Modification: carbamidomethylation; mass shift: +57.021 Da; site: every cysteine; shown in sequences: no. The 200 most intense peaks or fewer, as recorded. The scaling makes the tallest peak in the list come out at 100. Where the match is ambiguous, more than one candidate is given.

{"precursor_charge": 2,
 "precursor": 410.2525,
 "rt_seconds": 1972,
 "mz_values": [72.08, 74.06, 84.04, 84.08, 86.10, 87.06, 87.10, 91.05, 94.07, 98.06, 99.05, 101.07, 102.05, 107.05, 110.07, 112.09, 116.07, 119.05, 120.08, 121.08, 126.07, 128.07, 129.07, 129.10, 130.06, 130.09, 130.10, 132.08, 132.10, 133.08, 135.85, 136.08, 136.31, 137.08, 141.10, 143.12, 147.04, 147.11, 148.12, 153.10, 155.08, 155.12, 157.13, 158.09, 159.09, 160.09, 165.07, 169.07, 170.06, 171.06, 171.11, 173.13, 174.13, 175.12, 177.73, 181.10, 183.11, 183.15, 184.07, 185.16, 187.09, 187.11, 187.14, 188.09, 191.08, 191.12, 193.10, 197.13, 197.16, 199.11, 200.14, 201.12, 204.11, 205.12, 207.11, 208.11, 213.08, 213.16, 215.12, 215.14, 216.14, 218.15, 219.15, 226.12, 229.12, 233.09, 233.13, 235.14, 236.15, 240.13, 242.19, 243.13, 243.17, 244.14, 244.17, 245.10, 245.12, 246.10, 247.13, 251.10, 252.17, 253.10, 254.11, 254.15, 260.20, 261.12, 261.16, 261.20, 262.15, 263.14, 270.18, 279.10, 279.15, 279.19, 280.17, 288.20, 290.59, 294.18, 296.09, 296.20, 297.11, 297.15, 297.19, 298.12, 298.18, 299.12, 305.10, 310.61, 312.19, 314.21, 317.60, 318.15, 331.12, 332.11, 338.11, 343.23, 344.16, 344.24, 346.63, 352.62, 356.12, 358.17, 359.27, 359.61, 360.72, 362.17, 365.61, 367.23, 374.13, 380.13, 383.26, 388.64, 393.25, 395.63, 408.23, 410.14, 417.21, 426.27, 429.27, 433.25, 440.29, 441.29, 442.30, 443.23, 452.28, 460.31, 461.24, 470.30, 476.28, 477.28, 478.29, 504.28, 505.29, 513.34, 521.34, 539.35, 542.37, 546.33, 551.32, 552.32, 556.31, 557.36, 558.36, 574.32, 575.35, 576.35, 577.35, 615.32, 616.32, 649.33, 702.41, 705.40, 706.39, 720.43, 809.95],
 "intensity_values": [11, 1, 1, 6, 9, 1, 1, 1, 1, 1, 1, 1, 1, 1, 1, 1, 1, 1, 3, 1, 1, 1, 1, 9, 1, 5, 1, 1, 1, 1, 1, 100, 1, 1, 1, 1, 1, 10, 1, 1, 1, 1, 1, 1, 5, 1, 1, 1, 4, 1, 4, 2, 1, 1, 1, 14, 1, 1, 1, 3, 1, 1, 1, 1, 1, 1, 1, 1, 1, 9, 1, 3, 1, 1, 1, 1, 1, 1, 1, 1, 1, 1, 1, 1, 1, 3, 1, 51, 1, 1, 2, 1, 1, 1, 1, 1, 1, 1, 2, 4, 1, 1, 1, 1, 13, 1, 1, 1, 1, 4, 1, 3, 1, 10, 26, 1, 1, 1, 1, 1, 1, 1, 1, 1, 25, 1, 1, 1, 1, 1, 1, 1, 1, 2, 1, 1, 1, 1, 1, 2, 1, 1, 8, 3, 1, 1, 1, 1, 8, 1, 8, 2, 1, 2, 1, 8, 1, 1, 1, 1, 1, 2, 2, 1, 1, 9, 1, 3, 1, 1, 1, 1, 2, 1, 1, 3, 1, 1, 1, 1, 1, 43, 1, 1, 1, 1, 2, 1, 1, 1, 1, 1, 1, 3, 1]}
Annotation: y(1) (147.11), y(2) (260.20), y(3) (359.27), y(4) (460.31), y(5) (557.36), y(5)²⁺ (279.19), y(6) (720.43), y(6)²⁺ (360.72), b(2) (263.14), b(4) (461.24), y(1)-H2O (129.10), y(1)-NH3 (130.09), y(2)-H2O (242.19), y(2)-NH3 (243.17), y(4)-H2O (442.30), y(5)-H2O (539.35), y(5)-H2O²⁺ (270.18), y(6)-H2O (702.41), b(4)-H2O (443.23), a(2) (235.14), a(4) (433.25), internal PT-CO (171.11), internal TV-CO (173.13), internal PT-H2O (181.10), internal TV-H2O (183.11), internal VI-CO (185.16), internal PT (199.11), internal TV (201.12), internal VI (213.16), internal YP-CO (233.13), internal YP (261.12), internal PTV-H2O (280.17), internal TVI-H2O (296.20), internal PTV (298.18), internal TVI (314.21), internal YPT-H2O (344.16), internal YPT (362.17), imm. V (72.08), imm. T (74.06), imm. K-NH3 (84.08), imm. L/I (86.10), imm. Y (136.08), imm. L/I isotope (87.10), y(1)-H2O isotope (130.10), imm. Y isotope (137.08), y(1) isotope (148.12), internal TV-CO isotope (174.13), a(2) isotope (236.15), y(2) isotope (261.20)
Peptide matches:
1. VYPTVIK (0.99)
PTMs: none
Molecular formula: C40H66N8O10
Monoisotopic mass: 818.4902 Da
Precursor error: +0.3 ppm
Bond coverage: 6 of 6
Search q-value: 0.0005
Organism: Pisum sativum
Residues the ladder does not order: none

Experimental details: Sample species: Lathyrus oleraceus. Experimental condition: material: chloroplast membrane fraction; extract: sucrose gradient membrane fraction, in-gel tryptic digest. The enzyme used for digestion was trypsin. Measurements were performed with Orbitrap Eclipse as the instrument.